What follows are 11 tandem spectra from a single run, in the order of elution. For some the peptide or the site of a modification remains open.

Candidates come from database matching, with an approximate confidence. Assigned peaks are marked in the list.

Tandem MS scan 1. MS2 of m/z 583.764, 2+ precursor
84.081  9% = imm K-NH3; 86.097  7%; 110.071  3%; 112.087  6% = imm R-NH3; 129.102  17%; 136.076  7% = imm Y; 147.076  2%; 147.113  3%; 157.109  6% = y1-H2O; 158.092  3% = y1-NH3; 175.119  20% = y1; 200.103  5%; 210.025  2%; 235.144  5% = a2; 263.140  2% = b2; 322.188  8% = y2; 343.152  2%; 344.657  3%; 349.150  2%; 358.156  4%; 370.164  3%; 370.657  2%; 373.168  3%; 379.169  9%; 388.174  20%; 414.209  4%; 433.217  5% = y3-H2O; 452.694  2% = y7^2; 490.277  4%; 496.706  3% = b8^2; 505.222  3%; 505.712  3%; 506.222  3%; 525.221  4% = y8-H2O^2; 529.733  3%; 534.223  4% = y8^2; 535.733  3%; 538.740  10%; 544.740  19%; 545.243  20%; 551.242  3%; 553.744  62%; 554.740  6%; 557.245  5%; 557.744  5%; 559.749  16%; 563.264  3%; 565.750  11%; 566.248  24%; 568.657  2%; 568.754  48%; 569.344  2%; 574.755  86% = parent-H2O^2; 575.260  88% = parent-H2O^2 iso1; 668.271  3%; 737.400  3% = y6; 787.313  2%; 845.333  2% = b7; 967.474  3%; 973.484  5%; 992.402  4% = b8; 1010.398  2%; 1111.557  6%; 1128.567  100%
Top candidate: VYESKAEFR + a calcium ion in place of two protons (+37.947 Da) (site open)
Probability correct: 40%

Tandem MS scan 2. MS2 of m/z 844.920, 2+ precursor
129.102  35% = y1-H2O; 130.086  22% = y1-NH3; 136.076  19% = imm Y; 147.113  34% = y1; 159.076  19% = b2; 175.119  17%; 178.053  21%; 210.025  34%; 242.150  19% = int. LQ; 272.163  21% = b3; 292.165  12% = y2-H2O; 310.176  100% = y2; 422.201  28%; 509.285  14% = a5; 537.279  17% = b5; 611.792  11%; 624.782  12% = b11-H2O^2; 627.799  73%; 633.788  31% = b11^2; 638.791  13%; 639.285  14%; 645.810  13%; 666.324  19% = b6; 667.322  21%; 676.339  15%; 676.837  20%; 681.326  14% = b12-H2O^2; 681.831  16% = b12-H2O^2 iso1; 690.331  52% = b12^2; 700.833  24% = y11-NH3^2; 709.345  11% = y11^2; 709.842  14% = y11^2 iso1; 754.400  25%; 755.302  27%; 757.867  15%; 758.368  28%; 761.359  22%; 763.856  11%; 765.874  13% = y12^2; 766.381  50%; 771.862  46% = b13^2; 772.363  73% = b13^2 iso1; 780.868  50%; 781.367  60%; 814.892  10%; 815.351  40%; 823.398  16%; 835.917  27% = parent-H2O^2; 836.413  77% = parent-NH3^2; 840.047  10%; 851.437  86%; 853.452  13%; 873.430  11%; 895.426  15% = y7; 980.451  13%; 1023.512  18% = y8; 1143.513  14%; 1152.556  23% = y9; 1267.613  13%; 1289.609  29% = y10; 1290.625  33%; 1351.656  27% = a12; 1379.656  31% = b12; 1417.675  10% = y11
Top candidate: SALQHEKEGYTIYK plus a sodium ion in place of a proton (+21.982 Da), site not determined
Probability correct: 90%

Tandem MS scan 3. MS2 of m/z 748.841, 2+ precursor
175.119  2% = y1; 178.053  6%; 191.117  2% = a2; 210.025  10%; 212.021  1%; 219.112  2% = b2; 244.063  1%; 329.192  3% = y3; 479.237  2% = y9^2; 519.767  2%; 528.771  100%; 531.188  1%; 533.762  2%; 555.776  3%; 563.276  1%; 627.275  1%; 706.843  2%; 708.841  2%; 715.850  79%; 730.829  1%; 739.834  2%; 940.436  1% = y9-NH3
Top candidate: AFSC(+57.02)ASAC(+57.02)GPRPGR at M+3
Probability correct: 75%

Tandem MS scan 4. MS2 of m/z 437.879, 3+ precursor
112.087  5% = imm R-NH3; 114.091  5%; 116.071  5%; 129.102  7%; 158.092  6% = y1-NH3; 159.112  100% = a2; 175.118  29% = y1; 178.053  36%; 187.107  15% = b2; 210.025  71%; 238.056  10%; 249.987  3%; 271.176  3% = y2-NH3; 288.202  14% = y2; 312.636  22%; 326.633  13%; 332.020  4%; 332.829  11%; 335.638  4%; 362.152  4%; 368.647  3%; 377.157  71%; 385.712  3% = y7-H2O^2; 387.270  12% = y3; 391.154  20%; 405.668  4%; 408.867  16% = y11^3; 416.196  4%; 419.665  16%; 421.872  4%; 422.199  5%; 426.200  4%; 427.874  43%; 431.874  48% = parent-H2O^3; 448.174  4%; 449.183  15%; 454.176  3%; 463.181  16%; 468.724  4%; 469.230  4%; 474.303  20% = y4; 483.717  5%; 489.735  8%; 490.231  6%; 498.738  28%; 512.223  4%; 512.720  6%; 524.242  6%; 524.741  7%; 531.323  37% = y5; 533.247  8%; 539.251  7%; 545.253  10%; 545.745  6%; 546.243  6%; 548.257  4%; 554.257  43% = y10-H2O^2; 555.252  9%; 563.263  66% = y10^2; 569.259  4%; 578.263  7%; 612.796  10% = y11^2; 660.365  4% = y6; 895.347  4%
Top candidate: SVEGLQEGSVLR with a calcium ion in place of two protons (+37.947 Da) (unlocalised)
Probability correct: 90%

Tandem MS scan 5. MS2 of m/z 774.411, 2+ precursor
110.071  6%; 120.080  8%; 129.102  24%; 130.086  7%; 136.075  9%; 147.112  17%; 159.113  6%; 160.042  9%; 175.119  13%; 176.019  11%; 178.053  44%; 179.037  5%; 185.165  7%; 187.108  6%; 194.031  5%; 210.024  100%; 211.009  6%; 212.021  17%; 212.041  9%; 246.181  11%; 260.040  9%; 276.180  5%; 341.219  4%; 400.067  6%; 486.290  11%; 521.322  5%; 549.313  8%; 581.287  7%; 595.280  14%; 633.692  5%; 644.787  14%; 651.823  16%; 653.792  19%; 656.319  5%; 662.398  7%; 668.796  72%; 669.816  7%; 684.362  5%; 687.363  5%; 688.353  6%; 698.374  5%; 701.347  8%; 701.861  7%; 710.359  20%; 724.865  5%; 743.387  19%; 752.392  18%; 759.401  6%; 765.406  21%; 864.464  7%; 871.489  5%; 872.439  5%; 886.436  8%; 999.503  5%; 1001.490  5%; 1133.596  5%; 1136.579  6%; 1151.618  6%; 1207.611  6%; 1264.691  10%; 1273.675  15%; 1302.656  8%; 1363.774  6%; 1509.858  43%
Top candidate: no reliable match

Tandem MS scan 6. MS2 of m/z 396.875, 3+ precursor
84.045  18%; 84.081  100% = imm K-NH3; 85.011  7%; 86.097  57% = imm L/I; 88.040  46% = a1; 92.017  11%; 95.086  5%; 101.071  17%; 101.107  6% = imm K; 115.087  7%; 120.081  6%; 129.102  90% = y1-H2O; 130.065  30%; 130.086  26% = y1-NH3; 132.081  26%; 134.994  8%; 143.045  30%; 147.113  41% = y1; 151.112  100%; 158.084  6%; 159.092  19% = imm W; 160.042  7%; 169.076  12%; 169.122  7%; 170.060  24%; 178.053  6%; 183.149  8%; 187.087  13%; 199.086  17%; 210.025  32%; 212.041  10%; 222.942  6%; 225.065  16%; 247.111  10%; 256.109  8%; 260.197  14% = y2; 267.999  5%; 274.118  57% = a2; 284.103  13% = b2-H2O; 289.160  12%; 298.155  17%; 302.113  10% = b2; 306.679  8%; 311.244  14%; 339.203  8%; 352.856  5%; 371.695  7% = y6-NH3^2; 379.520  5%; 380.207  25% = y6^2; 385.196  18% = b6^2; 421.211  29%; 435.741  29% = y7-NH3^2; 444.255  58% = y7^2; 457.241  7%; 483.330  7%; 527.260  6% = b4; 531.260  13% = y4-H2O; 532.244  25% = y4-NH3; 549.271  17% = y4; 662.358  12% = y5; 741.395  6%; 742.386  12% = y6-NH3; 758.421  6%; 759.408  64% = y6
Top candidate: DWKPLQ(+0.98)C(+57.02)LK
Probability correct: 95%
Bond coverage: 7 of 8

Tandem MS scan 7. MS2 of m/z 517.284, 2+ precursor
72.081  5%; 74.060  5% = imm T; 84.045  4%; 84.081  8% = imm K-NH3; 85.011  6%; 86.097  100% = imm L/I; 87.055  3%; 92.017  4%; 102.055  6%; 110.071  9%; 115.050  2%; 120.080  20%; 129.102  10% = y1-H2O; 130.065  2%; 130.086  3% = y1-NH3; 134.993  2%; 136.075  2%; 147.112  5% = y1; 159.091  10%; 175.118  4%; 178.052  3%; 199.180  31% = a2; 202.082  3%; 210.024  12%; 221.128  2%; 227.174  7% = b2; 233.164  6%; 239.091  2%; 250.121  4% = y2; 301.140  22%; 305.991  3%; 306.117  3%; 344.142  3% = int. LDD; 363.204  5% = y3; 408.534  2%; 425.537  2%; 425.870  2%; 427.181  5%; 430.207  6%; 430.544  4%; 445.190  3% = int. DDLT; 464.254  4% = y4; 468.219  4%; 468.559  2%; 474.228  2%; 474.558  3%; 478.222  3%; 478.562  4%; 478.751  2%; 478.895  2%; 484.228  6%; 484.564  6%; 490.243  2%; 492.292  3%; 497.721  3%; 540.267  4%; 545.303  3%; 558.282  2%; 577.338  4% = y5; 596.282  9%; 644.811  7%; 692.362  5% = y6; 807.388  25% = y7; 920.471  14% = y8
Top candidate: ILDDLTLCK
Probability correct: 99%
Bond coverage: 8 of 8

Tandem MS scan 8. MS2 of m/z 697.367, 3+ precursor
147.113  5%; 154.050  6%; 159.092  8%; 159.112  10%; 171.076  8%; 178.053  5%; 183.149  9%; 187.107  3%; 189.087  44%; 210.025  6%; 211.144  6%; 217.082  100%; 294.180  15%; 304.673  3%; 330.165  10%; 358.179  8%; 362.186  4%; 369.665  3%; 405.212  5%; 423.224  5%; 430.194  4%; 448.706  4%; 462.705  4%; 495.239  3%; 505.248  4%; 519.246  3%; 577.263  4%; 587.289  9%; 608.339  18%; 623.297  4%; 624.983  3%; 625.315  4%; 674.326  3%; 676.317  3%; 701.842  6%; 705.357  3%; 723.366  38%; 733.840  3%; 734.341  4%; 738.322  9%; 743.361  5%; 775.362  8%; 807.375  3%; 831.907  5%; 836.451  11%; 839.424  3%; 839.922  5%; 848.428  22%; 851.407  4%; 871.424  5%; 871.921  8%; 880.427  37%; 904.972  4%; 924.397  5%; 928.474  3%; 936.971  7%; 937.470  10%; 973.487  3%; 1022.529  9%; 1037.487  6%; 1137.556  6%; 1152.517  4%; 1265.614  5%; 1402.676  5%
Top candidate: no peptide assigned

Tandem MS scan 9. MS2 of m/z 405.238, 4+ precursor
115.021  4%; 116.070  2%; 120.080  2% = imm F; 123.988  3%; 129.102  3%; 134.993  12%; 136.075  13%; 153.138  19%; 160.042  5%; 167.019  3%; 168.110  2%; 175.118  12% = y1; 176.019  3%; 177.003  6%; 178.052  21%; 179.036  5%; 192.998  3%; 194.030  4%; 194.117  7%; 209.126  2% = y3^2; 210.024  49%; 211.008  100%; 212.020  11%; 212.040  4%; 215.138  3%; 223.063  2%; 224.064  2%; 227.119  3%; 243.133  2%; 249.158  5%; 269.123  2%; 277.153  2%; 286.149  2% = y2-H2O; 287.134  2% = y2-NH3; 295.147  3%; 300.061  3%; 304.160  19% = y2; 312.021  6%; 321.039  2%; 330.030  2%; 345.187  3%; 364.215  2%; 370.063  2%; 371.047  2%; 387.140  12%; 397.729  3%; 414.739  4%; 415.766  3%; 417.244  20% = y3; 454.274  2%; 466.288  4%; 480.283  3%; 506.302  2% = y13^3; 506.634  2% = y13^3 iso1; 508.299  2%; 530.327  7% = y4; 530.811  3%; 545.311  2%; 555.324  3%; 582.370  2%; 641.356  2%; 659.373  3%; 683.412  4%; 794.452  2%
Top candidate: TNDFGKLKAILIER
Probability correct: 80%

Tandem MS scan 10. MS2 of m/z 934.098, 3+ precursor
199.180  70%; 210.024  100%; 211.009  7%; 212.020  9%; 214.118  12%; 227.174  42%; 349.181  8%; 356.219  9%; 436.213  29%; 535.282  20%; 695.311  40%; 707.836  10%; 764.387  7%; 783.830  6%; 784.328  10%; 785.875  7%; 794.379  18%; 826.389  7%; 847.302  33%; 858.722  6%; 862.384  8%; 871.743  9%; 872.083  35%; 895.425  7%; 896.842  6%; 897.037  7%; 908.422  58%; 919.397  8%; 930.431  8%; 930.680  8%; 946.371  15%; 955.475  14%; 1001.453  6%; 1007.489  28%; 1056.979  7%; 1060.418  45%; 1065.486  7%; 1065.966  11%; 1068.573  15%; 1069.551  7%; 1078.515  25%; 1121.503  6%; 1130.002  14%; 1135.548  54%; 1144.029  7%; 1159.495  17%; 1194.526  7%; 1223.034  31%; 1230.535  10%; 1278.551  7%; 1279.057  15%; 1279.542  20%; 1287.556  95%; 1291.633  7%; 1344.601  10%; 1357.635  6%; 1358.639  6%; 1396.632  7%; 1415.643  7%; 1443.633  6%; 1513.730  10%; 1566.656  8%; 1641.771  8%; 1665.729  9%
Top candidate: none found

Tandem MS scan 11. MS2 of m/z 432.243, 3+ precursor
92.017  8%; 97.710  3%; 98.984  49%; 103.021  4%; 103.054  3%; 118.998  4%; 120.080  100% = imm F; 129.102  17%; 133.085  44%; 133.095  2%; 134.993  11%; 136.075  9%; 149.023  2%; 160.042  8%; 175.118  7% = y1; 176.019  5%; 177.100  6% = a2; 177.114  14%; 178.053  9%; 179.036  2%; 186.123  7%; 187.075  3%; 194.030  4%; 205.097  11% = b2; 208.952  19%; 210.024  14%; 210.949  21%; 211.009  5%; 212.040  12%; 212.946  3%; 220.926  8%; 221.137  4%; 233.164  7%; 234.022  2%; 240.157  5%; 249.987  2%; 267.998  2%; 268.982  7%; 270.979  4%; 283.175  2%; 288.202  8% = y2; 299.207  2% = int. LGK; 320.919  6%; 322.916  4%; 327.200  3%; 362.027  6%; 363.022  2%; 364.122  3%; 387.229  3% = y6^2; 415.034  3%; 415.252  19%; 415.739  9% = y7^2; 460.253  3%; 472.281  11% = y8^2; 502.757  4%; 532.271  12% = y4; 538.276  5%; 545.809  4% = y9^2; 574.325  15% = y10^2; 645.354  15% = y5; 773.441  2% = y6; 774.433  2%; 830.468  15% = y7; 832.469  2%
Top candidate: FGFLGKIDELR
Probability correct: 99%
Bond coverage: 9 of 10

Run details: The study covers Homo sapiens and Mus musculus. The protease used was trypsin. What were the spectra measured on? Q Exactive.